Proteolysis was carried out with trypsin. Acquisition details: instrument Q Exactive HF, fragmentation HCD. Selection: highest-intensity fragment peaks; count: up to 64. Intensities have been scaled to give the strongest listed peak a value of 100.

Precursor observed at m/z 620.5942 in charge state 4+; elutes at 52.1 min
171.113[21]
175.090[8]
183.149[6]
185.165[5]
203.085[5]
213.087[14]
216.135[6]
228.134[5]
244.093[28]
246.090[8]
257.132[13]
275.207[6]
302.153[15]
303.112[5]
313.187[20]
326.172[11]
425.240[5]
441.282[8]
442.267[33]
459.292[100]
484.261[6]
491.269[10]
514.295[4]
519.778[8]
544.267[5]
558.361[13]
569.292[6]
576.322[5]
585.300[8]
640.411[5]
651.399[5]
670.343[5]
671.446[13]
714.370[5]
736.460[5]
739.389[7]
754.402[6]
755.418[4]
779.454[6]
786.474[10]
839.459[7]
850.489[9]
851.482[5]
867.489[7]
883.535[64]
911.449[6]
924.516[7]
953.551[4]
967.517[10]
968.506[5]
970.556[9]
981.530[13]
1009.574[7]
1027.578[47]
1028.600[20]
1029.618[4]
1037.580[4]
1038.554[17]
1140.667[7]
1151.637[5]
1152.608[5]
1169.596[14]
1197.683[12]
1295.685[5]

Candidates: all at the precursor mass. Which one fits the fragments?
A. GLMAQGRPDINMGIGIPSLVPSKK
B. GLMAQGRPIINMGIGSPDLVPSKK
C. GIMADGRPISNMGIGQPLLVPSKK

Answer: B

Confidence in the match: 99%
Labelled peaks: 171.11: b2 | 175.09: internal MA-CO | 203.09: internal MA | 213.09: internal PD | 216.14: internal SK | 228.13: internal IN | 246.09: internal NM | 275.21: y2 | 302.15: b3 | 303.11: internal NMG | 313.19: internal PSK | 326.17: internal PDL | 425.24: internal PDLV | 441.28: y4-H2O | 442.27: y8++ | 459.29: y4 | 514.30: y10++ | 558.36: y5 | 576.32: b11++ | 670.34: b13++ | 671.45: y6 | 714.37: b7 | 786.47: y7 | 883.54: y8 | 924.52: b9 | 970.56: y9 | 1009.57: y10-H2O | 1027.58: y10 | 1037.58: b10 | 1140.67: y11 | 1151.64: b11 | 1197.68: y12